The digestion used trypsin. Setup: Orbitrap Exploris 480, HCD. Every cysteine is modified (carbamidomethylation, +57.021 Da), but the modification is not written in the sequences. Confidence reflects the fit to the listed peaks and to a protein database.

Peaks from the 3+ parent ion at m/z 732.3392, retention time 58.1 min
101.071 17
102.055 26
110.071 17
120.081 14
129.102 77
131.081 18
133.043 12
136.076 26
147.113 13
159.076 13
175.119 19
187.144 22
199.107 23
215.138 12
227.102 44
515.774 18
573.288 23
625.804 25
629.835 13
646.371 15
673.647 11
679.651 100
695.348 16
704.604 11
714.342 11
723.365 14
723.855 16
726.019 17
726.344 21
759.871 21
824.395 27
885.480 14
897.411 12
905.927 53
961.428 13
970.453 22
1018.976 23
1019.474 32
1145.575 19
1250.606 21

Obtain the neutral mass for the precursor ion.
With 1.00728 as the proton mass, (m/z − 1.00728) × 3 = 2193.996 Da.

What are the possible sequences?
* GTPEYEEMIN[Deamidated]NHEKAYLR (confidence 0.90)
* GTPEYEEMINN[Deamidated]HEKAYLR (confidence 0.10)

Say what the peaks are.
175.119 y1 | 515.774 y8(2+) | 1145.575 y9 | 573.288 y9(2+) | 629.835 y10(2+) | 695.348 y11(2+) | 759.871 y12(2+) | 824.395 y13(2+) | 905.927 y14(2+) | 970.453 y15(2+) | 1018.976 y16(2+) | 679.651 y16(3+) | 159.076 b2 | 897.411 y14-NH3(2+) | 961.428 y15-H2O(2+) | 131.081 a2 | 726.344 precursor-H2O(3+) | 199.107 internal TP | 227.102 internal PE | 102.055 E immonium | 110.071 H immonium | 136.076 Y immonium | 1019.474 y16(2+) isotope